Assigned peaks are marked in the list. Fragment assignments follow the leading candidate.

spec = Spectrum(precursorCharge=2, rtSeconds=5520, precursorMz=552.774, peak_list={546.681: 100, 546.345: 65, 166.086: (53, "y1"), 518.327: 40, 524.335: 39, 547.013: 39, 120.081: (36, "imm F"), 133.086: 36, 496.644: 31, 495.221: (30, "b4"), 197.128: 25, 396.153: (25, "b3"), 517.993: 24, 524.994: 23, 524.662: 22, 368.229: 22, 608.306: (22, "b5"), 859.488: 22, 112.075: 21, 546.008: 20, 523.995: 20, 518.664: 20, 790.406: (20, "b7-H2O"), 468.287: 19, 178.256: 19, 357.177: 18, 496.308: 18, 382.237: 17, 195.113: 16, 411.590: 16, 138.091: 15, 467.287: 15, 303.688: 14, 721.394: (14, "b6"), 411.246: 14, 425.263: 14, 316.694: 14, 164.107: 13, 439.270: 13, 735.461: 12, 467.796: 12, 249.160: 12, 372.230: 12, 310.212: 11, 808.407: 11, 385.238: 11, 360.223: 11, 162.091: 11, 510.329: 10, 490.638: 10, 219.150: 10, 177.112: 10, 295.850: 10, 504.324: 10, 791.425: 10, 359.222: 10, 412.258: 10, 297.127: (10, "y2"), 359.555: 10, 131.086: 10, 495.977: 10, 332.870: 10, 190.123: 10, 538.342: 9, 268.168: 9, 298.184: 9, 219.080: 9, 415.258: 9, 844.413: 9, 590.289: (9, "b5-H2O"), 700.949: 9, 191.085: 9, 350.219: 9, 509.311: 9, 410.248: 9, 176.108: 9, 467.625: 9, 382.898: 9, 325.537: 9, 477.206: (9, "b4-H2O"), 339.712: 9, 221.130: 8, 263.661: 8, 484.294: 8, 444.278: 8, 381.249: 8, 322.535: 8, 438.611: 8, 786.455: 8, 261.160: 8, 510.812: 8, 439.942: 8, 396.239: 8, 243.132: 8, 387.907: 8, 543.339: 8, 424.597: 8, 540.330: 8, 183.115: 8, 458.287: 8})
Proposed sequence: EEHVILSMF
Reliability: 0.99
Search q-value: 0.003
Protein's organism: Homo sapiens
Neutral mass: 1103.533 Da
Order not fixed by the main ion series: E1-H3

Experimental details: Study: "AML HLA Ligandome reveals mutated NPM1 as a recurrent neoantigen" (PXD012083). The sample is from Homo sapiens. Sample conditions: clinical group: acute myeloid leukemia; extract: HLA-bound peptides (immunoprecipitation). Digestion enzyme: none used. The data were collected using HCD fragmentation.